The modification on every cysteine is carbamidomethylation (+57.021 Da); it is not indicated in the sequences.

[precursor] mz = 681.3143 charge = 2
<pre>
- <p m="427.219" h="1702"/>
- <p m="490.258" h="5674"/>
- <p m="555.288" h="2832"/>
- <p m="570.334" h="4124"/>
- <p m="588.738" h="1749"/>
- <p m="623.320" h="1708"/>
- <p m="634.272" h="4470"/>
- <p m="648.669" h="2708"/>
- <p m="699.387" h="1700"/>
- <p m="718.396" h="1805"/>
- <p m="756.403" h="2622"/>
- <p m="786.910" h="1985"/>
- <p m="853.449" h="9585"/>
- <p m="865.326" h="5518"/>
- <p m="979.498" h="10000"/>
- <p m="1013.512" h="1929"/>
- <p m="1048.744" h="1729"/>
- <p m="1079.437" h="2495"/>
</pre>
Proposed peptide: GGGLGS[Phospho]PGEGGALPR - very likely
Mods: phosphorylation on S6 | Theoretical neutral mass: 1360.6136 Da | Precursor mass error: +0.3 ppm | Share of listed intensity explained: 52% | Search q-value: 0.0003 | Taxon: Homo sapiens | Observed mass: 1360.614 Da | Order taken from the database: G1-S6, G10-R15
Marked peaks: 490.258 [y11-H3PO4^2] | 570.334 [y6] | 699.387 [y7] | 756.403 [y8] | 853.449 [y9] | 979.498 [y11-H3PO4]

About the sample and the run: Taxon: Homo sapiens. This study builds and validates an enrichment method, Response Marker Enrichment Analysis, for inferring the effects of drugs on cancer cells from proteomics data. In this phosphoproteomics set, three acute myeloid leukaemia cell lines (P31/FUJ, MV4-11, HL-60) were treated with cytarabine for 2, 6 or 24 hours or left as controls, in triplicate, to build compound activity marker signatures. Protein digestion was performed with trypsin. Source instrument: Q Exactive.